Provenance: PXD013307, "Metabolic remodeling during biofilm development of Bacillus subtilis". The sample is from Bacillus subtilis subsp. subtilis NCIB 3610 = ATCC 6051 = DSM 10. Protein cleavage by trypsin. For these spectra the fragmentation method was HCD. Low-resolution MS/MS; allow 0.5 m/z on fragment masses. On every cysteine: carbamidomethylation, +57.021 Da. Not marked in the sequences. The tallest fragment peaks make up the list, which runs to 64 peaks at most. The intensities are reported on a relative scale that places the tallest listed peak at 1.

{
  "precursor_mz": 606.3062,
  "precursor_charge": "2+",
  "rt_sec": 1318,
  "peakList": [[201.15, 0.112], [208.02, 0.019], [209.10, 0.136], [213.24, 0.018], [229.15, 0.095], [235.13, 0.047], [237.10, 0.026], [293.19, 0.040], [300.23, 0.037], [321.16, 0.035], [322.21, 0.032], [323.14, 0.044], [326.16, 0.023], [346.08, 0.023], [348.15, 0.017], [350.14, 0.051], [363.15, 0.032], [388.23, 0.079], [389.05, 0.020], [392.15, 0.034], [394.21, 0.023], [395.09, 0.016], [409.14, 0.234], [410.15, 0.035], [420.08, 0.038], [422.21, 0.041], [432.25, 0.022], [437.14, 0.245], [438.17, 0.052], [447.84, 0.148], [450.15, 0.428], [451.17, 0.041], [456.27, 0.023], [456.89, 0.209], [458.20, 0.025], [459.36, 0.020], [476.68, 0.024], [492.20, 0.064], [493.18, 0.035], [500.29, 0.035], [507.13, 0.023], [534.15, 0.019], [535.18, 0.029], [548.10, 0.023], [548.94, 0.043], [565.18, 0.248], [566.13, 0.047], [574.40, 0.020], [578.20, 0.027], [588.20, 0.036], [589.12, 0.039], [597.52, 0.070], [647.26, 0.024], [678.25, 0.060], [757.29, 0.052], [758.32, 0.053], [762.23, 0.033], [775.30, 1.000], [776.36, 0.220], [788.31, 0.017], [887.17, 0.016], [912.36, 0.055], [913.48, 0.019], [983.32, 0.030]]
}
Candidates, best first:
  DIAHPIN[Deamidated]SSTR (prob. 99%)
Modified residues: deamidation on N7
Molecular formula: C50H82N16O19
Theoretical neutral mass: 1210.5942 Da
Cleavages seen: 7 of 10
Precursor neutral mass: 1210.598 Da
What each peak is: 775.30 y7; 450.15 y4; 565.18 y5; 437.14 b4; 409.14 a4; 776.36 y7 13C; 456.89 y8^2; 447.84 y8-18^2; 201.15 a2; 229.15 b2; 492.20 y9^2; 678.25 y6; 912.36 y8; 758.32 y7-17; 757.29 y7-18; 438.17 b4 13C; 566.13 y5 13C; 451.17 y4 13C; 300.23 b3; 762.23 b7; 363.15 y3; 983.32 y9; 647.26 b6; 346.08 y3-17; 432.25 y4-18; 913.48 y8 13C; 534.15 b5